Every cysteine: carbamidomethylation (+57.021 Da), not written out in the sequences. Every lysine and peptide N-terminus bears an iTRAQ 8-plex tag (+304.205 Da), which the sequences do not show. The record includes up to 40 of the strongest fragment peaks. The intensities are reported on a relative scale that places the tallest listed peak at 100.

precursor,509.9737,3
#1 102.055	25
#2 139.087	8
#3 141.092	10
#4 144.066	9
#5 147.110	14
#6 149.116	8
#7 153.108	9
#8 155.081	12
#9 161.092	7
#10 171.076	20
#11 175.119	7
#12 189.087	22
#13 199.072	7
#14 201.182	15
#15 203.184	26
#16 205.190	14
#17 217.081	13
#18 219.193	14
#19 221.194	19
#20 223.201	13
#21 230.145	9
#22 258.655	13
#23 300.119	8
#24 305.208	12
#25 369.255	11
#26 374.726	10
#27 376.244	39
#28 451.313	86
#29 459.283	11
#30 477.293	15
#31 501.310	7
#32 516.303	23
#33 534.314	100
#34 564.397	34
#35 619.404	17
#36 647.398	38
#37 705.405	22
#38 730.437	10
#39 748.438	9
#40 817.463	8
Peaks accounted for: 534.314 = b3+ | 451.313 = y1+ | 376.244 = b1+ | 647.398 = b4+ | 564.397 = y2+ | 102.055 = E immonium | 516.303 = b3-H2O+ | 189.087 = int. TS | 171.076 = int. TS-H2O | 619.404 = a4+ | 477.293 = b2+ | 217.081 = int. SE | 305.208 = intact tag | 459.283 = b2-H2O+ | 730.437 = b5-H2O+ | 748.438 = b5+ | 817.463 = b6-H2O+ | 161.092 = int. TS-CO
Assignment: ATGITSEIK
Probability: 0.99
Alternative assignments: none close
Elemental formula: C53[13C]14H118N16[15N]2O21
Mass error: -8.9 ppm
Matched intensity: 65%
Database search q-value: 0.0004
Measured neutral mass: 1526.899 Da

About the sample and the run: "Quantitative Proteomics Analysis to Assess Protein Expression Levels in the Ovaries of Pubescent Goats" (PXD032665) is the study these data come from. The analysed material came from Capra hircus. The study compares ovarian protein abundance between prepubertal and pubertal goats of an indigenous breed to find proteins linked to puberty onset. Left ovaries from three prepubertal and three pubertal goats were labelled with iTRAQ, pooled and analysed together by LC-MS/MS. Protease for the digest: trypsin. The instrument was Q Exactive HF.